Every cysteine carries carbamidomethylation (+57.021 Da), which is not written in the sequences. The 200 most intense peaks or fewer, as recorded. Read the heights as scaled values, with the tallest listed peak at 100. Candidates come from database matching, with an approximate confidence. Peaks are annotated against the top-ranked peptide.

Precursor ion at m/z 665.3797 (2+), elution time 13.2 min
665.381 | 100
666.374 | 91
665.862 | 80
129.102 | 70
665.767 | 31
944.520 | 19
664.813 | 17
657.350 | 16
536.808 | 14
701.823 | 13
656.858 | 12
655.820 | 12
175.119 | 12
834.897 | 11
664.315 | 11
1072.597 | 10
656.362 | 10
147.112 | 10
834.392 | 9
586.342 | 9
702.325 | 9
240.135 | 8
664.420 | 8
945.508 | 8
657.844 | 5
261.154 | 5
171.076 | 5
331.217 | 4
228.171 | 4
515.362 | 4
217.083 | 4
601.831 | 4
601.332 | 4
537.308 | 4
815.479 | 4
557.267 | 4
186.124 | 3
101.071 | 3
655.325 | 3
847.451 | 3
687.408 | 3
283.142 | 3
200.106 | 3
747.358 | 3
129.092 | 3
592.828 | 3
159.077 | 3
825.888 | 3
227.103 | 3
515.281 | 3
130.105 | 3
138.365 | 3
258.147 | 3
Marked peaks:
147.112  y1 +K
515.362  y4 +LVR
687.408  y6 +GD
815.479  y7 +Q
944.520  y8 +E
1072.597  y9 +K
536.808  y9(2+)
586.342  y10(2+) +V
159.077  b2 +AS
258.147  b3 +V
515.281  b5 +KE
129.102  y1-18
240.135  b3-18
656.362  prec-18(2+)
656.858  prec-17(2+)
101.071  imm. Q
130.105  y1-18 isotope
537.308  y9(2+) isotope
Best candidate: ASVKEQGDLVRK
How sure: 0.99
Mods: none
Elemental formula: C56H100N18O19
Calculated monoisotopic mass: 1328.7412 Da
Precursor error: +2.7 ppm
Matched intensity: 28%
Cleavages seen: 7 of 11
Taxon: Nasonia vitripennis
Neutral mass: 1328.745 Da
Order taken from the database: A1-S2, G7-D8, L9-R11

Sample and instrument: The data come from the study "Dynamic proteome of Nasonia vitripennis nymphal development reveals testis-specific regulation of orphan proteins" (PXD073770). Taxon: Nasonia vitripennis. The proteins had been digested by trypsin. Acquisition was done on Q Exactive HF.